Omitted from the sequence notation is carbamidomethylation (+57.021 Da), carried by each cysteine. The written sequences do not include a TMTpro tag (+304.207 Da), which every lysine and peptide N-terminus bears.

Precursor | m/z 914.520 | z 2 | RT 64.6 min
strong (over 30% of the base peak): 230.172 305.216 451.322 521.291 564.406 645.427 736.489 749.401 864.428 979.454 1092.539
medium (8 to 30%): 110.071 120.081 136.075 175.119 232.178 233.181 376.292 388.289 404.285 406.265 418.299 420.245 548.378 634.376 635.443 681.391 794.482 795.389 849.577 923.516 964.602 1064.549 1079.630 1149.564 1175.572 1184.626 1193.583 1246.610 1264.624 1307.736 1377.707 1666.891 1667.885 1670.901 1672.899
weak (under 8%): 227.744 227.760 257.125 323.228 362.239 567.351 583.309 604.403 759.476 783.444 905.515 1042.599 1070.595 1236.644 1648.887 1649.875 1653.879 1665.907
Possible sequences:
#1 TDLDDDITALK: probable
Elemental formula: C67[13C]14H136N14[15N]4O28 | Calculated monoisotopic mass: 1827.0123 Da | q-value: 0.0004 | Protein: Parafibromin (CDC73, Q6P1J9) | Residues: 199-209 | Observed mass: 1827.025 Da
Fragment ions:
451.322 y1
564.406 y2
635.443 y3
736.489 y4
849.577 y5
964.602 y6
1079.630 y7
1307.736 y9
406.265 b1
521.291 b2
634.376 b3
749.401 b4
864.428 b5
979.454 b6
1092.539 b7
1193.583 b8
1264.624 b9
1377.707 b10
1175.572 b8-18
1246.610 b9-18
1064.549 a7
905.515 parent-18^2
305.216 intact tag

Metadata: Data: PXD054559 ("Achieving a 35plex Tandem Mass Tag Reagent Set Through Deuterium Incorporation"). Species of origin: Homo sapiens. Experimental condition: material: cells. Cleaved with trypsin. Fragmentation | HCD.